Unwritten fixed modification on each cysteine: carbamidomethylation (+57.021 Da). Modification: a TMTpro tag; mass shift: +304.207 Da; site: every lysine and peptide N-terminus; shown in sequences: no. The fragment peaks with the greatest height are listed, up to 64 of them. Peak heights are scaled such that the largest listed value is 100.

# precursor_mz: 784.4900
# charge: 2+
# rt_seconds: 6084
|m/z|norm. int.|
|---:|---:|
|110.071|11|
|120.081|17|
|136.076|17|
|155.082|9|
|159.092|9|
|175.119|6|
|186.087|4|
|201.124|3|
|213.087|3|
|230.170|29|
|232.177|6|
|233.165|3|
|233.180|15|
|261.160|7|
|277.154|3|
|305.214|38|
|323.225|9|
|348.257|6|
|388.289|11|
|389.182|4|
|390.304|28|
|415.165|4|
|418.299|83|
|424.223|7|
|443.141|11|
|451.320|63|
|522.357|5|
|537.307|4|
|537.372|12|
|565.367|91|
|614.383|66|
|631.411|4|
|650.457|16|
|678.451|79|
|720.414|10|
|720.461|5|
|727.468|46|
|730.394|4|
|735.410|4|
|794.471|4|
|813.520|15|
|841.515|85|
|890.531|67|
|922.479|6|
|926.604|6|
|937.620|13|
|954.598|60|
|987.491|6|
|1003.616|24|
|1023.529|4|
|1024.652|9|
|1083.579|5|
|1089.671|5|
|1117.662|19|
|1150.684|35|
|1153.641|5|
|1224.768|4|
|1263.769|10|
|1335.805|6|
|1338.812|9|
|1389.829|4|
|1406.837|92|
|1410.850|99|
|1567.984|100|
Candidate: LFIYLYK - 0.99
Monoisotopic mass: 1566.9671 Da
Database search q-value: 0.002
Neutral mass: 1566.965 Da
Order taken from the database: none
Fragment assignments:
- immonium F, 120.081
- immonium Y, 136.076
- int FI-CO, 233.165
- int FI, 261.160
- int IY, 277.154
- tag ion, 305.214
- a1, 390.304
- b1, 418.299
- int FIY, 424.223
- y1, 451.320
- int FIYL, 537.307
- a2, 537.372
- b2, 565.367
- y2, 614.383
- a3, 650.457
- b3, 678.451
- y3, 727.468
- a4, 813.520
- b4, 841.515
- y4, 890.531
- a5, 926.604
- b5, 954.598
- y5, 1003.616
- a6, 1089.671
- b6, 1117.662
- y6, 1150.684
- p, 1567.984

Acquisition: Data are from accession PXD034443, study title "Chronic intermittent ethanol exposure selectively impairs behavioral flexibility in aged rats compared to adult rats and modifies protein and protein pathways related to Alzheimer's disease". The sample was sourced from Rattus norvegicus. Sample conditions: material: hippocampus; time: young adult (8 weeks old at start); tmt mix: ethanol gavage and water gavage rats; fraction: 9. Proteins were digested with trypsin. The instrument used was Q Exactive HF.